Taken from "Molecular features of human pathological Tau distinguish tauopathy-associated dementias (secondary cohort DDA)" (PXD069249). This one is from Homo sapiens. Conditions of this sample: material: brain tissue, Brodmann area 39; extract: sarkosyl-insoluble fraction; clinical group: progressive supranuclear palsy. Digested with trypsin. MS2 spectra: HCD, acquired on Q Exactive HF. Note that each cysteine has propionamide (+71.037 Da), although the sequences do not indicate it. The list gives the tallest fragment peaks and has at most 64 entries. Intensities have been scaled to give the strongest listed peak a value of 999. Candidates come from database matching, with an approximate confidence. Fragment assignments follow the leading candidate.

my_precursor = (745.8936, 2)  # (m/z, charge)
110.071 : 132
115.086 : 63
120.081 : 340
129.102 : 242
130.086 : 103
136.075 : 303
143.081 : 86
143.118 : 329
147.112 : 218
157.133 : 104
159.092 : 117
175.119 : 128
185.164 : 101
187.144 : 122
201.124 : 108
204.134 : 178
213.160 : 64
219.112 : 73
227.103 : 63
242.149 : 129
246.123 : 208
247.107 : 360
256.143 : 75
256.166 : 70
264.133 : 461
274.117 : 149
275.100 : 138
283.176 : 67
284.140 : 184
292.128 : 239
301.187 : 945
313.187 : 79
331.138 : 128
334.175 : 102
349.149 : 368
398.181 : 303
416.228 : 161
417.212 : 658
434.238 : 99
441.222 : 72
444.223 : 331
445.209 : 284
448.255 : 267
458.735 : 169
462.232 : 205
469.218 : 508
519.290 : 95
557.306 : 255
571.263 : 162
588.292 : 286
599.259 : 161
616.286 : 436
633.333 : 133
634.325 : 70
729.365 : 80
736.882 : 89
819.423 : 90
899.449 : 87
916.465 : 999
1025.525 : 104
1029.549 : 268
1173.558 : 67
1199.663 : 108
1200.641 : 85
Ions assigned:
  147.11 y(1)
  204.13 y(2)
  301.19 y(3)
  448.26 y(4)
  519.29 y(5)
  633.33 y(6)
  916.47 y(8)
  458.74 y(8) 2+
  1029.55 y(9)
  1199.66 y(11)
  292.13 b(2)
  349.15 b(3)
  462.23 b(4)
  129.10 y(1)-H2O
  130.09 y(1)-NH3
  283.18 y(3)-H2O
  274.12 b(2)-H2O
  275.10 b(2)-NH3
  331.14 b(3)-H2O
  444.22 b(4)-H2O
  445.21 b(4)-NH3
  557.31 b(5)-H2O
  1025.53 b(9)-H2O
  1173.56 b(10)-NH3
  264.13 a(2)
  434.24 a(4)
  736.88 precursor-H2O 2+
  219.11 AF internal
  256.14 PW-CO internal
  284.14 PW internal
  334.18 YGI internal
  398.18 PWN internal
  469.22 PWNA internal
  616.29 PWNAF internal
  120.08 imm(F)
  136.08 imm(Y)
  159.09 imm(W)
Peptide call: QYGIIPWNAFPGK - 0.99
Mods: none
Monoisotopic mass: 1489.7718 Da
Mass error: +0.6 ppm
Share of listed intensity explained: 69%
Protein match: Neuronal membrane glycoprotein M6-b (GPM6B, Q13491)
Protein's organism: Homo sapiens